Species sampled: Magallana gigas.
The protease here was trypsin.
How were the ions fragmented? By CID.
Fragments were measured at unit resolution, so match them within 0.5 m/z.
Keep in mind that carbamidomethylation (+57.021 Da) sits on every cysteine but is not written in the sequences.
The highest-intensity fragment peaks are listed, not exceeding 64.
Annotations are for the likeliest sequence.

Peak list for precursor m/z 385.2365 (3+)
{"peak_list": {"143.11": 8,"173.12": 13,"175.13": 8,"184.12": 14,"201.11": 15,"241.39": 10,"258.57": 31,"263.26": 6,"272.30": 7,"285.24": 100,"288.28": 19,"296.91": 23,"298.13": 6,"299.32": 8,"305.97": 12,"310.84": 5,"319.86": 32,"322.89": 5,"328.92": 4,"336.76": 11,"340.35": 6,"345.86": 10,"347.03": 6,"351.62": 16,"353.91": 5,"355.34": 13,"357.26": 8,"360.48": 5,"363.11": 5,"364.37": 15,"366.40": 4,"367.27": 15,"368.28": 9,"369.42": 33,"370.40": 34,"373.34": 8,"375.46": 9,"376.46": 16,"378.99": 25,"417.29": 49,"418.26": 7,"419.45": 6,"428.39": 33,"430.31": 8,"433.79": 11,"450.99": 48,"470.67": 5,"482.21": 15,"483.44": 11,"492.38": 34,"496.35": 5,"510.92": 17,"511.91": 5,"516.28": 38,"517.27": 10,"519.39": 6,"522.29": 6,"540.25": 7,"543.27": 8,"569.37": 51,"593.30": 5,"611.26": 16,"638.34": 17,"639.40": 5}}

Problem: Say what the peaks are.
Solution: a2 = 173.12, y1 = 175.13, b2 = 201.11, b6 2+ = 285.24, y2 = 288.28, b7-H2O 2+ = 319.86, y6 2+ = 336.76, b9 2+ = 433.79, b6 = 569.37, b7-H2O = 638.34, b7-H2O iso1 = 639.40

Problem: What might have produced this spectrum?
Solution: {"SLPAISSPLIR": "99%"}

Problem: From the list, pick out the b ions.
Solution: b2, b6 and b9.

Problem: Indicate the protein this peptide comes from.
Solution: DEAD/DEAH-box helicase domain-containing protein (A0A8W8KTZ8), residues 133 to 143.